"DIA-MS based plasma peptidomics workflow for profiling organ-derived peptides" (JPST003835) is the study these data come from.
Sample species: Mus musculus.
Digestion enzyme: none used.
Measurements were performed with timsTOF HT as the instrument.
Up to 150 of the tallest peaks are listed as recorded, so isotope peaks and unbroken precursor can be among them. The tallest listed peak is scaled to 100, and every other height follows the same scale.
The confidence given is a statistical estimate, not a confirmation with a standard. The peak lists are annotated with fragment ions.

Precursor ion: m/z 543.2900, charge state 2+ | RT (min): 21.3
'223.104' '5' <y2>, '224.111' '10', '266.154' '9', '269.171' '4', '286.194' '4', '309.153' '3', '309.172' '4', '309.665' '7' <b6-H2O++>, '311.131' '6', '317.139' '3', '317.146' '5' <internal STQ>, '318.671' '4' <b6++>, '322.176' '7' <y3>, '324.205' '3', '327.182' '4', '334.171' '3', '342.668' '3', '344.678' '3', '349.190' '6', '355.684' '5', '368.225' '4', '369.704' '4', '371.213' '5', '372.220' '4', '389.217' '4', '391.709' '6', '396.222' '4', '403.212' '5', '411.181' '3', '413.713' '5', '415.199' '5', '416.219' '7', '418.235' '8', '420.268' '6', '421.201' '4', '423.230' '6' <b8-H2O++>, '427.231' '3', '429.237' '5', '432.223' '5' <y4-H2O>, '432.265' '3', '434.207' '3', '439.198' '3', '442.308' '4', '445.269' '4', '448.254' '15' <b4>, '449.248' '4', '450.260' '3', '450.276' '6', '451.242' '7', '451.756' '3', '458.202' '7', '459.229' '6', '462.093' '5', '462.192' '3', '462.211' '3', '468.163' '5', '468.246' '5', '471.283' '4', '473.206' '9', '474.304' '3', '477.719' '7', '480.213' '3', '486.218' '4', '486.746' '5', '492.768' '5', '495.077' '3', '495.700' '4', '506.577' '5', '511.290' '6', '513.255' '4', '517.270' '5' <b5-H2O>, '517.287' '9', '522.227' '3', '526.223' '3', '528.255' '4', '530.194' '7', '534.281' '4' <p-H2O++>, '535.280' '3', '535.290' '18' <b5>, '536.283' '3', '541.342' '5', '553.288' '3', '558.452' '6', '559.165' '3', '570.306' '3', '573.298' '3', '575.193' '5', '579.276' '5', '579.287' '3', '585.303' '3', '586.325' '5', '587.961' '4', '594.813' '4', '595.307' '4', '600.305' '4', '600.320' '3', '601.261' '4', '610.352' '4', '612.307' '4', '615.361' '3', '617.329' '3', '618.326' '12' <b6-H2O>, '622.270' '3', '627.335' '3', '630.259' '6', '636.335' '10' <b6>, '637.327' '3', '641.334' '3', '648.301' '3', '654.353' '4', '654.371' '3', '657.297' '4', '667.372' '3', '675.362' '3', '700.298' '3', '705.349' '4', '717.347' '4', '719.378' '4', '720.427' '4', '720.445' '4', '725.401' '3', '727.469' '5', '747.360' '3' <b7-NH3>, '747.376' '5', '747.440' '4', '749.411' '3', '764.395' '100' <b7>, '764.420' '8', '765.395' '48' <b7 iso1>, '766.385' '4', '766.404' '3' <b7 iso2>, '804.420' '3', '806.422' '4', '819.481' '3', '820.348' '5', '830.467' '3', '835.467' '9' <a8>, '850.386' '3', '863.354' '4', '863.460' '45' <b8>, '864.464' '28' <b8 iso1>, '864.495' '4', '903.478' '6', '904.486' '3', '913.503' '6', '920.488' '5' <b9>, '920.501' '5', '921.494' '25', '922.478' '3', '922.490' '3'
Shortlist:
1. KGVYSTQVGF: good, 90%
PTMs: none
Mass error: +9.3 ppm
Explained intensity: 38%
Backbone bonds with an ion: 6 of 9
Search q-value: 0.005
Measured neutral mass: 1084.565 Da